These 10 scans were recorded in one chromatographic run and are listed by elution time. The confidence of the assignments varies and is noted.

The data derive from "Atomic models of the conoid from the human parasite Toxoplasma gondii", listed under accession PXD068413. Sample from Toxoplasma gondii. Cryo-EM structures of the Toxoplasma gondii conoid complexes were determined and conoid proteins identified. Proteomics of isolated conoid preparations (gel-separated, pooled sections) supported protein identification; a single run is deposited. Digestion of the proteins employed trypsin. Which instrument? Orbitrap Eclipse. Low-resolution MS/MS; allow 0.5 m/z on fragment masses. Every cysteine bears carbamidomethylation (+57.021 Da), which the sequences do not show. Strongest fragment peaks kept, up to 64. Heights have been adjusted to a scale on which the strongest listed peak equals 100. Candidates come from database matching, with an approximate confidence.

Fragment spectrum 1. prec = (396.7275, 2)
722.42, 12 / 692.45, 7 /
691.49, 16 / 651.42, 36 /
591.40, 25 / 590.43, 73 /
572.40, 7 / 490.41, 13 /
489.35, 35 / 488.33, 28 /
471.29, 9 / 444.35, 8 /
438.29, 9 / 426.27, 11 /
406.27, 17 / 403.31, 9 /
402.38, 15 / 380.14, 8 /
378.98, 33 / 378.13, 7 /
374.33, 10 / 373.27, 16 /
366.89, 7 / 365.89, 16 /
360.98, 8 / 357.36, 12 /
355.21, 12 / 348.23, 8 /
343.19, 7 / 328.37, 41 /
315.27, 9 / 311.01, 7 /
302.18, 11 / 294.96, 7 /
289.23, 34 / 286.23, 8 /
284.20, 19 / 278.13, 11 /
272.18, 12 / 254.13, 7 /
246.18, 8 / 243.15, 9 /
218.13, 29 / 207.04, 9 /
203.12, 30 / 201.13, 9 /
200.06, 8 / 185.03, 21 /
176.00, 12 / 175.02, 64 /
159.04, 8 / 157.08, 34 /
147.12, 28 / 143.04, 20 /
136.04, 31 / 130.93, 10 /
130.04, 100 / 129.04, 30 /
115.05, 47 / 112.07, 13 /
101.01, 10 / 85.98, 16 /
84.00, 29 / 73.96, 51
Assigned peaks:
  147.12 y1 +K
  218.13 y2 +A
  289.23 y3 +A
  402.38 y4 +L
  489.35 y5 +S
  590.43 y6 +T
  691.49 y7 +T
  203.12 b2 +TT
  129.04 y1-H2O
  201.13 y2-NH3
  272.18 y3-NH3
  471.29 y5-H2O
  572.40 y6-H2O
  185.03 b2-H2O
  286.23 b3-H2O
  373.27 b4-H2O
  73.96 a1
  175.02 a2
  85.98 L/I immonium
  490.41 y5 iso1
  591.40 y6 iso1
  692.45 y7 iso1
Top candidate: TTTSLAAK
Chance of being right: 0.99

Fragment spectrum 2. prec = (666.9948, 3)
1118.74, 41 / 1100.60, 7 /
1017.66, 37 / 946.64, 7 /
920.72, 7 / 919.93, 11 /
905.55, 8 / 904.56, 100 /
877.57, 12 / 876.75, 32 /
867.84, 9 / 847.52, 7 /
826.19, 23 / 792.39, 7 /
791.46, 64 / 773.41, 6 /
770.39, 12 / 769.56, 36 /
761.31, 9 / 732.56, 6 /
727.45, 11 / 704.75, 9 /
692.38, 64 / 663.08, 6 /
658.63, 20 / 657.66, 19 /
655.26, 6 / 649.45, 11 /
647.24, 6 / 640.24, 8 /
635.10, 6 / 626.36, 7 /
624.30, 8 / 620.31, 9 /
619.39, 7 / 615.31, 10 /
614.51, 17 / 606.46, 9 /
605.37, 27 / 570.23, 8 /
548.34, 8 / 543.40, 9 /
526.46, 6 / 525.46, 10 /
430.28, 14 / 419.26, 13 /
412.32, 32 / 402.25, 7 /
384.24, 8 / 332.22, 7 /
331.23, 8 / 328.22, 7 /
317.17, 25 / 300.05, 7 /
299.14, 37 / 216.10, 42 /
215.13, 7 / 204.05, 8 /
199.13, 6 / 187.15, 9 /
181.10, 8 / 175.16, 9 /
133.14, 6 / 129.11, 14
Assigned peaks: none
Top candidate: unassigned

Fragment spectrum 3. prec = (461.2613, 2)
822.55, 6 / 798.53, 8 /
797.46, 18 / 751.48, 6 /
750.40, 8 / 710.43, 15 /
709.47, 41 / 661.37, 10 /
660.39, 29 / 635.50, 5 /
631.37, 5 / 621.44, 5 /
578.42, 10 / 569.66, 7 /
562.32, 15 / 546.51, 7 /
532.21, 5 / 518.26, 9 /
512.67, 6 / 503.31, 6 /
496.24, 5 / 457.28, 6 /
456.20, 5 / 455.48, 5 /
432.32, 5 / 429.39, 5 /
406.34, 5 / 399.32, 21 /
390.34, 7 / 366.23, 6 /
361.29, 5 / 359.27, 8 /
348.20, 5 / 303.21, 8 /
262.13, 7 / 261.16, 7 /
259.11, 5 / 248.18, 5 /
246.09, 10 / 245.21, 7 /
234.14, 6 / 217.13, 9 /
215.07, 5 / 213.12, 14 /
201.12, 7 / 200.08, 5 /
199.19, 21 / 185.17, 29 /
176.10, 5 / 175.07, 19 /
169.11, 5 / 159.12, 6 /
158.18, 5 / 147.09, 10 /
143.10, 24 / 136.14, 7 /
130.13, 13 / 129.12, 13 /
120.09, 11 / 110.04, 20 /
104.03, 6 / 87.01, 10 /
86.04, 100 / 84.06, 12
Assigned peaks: none
Top candidate: not identified

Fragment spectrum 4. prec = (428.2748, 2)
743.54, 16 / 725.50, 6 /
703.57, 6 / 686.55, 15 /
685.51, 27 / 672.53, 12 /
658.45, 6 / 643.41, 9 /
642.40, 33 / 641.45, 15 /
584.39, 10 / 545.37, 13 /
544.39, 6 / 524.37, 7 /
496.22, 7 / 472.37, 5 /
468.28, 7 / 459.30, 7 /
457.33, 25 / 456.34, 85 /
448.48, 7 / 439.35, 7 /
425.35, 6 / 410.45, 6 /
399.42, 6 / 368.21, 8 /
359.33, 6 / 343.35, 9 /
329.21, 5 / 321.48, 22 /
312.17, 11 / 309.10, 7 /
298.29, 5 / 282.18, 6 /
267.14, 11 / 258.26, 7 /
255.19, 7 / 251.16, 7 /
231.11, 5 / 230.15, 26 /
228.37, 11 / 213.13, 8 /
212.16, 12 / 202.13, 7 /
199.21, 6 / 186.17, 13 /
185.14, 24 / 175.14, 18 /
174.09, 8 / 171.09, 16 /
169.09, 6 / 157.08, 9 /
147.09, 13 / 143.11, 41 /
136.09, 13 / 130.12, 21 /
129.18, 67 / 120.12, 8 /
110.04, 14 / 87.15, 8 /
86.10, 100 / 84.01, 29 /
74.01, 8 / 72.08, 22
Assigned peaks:
  175.14 y1 +R
  359.33 y3 +LA
  472.37 y4 +L
  685.51 y7 +AAA
  343.35 y7++
  171.09 b2 +LG
  157.08 y1-H2O
  725.50 y8-NH3
  143.11 a2
  686.55 y7 iso1
Top candidate: LGAAALLAR
Chance of being right: 0.30
Other candidates: DPVALLVK with an M+1 precursor, 0.05
More than one sequence is compatible with the scan.

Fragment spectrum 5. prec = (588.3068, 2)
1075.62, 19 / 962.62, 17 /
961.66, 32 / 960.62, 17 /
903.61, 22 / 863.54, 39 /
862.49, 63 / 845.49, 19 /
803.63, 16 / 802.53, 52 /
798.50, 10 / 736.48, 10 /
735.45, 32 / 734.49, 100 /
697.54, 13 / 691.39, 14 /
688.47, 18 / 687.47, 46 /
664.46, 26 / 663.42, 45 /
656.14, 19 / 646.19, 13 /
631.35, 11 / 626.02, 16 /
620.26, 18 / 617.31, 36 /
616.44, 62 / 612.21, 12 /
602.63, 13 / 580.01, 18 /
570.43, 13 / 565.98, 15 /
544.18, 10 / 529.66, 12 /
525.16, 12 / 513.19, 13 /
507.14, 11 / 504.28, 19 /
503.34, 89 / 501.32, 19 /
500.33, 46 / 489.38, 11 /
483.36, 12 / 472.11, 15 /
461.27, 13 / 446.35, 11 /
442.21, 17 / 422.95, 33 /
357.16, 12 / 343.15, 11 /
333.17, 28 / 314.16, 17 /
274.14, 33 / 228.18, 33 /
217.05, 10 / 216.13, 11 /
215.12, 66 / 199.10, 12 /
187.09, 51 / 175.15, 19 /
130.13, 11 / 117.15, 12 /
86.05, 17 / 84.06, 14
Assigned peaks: none
Top candidate: no reliable match

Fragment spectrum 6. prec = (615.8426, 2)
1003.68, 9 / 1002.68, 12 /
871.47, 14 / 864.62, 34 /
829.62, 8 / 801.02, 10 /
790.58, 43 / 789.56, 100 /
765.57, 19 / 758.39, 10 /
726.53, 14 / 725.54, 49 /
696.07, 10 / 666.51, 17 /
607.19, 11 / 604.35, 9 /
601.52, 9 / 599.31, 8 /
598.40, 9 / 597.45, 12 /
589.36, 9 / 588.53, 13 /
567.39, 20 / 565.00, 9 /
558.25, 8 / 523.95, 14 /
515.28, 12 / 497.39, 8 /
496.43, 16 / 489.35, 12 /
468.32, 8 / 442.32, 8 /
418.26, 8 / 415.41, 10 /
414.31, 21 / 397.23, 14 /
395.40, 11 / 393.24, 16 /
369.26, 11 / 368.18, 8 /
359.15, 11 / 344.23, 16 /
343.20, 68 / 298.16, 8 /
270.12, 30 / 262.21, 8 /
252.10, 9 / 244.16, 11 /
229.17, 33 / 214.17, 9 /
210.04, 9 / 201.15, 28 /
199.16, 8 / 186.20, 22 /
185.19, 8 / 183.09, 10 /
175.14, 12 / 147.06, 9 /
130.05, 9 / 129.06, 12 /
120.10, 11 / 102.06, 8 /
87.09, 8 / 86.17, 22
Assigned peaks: none
Top candidate: no confident match

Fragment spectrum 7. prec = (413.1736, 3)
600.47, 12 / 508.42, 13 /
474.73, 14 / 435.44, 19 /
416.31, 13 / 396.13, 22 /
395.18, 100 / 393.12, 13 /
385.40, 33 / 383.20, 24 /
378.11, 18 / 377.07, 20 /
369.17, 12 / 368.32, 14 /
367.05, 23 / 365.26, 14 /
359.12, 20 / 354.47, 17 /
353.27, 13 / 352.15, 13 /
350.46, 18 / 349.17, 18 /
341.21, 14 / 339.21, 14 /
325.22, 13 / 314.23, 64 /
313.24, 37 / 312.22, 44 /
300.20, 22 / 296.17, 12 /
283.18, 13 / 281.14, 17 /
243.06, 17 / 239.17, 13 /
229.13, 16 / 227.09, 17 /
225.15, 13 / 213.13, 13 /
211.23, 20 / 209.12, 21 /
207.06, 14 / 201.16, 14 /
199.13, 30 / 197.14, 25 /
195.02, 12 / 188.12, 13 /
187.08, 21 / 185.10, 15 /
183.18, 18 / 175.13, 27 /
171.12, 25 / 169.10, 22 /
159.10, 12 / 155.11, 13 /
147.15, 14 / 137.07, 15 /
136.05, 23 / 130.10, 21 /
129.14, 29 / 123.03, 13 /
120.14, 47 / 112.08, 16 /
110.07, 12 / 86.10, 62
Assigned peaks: none
Top candidate: no confident match

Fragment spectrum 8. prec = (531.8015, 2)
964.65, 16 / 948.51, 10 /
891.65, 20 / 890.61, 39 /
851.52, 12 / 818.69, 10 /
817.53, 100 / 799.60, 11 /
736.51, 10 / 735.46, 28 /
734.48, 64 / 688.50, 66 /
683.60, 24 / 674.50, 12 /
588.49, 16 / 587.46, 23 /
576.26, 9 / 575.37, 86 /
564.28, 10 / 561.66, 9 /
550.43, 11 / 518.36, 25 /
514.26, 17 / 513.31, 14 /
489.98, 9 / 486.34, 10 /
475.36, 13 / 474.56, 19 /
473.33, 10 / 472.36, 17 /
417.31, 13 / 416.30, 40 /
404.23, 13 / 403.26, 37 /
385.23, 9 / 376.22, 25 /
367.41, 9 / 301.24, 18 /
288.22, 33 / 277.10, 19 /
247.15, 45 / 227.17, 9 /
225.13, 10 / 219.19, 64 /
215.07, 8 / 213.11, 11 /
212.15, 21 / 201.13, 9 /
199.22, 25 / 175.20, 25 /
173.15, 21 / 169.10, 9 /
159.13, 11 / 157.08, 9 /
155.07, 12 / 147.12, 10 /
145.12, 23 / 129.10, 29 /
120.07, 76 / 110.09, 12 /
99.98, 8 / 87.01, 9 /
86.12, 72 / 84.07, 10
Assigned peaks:
  175.20 y1 +R
  288.22 y2 +L
  472.36 y4 +AL
  587.46 y5 +D
  734.48 y6 +F
  890.61 y8 +GV
  173.15 b2 +AT
  155.07 b2-H2O
  212.15 b3-H2O
  145.12 a2
  301.24 a4
  86.12 L/I immonium
  120.07 F immonium
  735.46 y6 iso1
  891.65 y8 iso1
Top candidate: ATGVFDALLR
Chance of being right: 0.99

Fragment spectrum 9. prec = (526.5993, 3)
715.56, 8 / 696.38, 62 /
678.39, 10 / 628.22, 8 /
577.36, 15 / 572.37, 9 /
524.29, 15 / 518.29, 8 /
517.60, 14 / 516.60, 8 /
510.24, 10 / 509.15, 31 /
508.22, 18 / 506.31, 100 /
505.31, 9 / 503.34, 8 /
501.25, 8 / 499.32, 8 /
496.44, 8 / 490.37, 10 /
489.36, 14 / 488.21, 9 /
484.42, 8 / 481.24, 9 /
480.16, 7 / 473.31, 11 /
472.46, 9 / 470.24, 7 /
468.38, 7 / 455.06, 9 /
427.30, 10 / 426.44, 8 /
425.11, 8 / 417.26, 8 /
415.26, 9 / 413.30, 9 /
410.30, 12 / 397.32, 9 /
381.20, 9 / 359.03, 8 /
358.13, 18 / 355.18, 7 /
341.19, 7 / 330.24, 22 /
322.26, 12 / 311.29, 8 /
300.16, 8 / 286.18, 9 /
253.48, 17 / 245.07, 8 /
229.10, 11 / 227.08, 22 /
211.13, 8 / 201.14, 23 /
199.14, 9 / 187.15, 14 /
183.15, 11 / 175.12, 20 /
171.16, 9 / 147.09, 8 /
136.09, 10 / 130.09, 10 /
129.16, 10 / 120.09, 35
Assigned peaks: none
Top candidate: no confident match

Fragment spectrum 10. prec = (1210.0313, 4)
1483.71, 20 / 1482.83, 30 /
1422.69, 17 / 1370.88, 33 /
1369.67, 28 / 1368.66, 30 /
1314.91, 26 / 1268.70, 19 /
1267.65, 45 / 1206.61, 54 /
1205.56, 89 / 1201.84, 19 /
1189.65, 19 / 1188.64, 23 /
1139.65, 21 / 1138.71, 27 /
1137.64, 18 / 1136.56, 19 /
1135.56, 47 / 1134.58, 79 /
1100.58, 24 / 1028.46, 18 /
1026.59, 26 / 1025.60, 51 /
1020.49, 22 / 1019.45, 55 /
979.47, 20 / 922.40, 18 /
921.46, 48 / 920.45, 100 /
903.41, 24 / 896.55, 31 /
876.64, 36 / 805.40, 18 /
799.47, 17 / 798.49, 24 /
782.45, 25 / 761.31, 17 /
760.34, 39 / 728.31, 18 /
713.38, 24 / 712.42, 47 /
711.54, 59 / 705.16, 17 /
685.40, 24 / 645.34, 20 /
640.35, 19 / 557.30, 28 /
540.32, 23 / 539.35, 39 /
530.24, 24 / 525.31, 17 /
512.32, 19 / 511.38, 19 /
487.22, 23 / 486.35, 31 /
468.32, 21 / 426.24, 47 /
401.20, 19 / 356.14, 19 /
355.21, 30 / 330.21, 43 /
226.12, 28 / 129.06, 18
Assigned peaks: none
Top candidate: unassigned